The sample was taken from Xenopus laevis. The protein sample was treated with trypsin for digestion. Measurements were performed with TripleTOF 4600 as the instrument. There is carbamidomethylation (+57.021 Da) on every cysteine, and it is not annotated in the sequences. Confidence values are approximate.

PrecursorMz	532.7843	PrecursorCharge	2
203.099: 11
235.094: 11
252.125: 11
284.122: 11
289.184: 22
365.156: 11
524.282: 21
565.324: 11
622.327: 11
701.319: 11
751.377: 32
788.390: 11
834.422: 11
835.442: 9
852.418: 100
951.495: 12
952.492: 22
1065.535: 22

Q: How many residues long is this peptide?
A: 10 residues long.

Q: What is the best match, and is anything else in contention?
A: IVTEGFEAAK (very strong)

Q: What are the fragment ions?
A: {"y3": 289.184, "prec-NH3²⁺": 524.282, "y6": 622.327, "y7": 751.377, "y8-H2O": 834.422, "y8": 852.418, "y9": 951.495}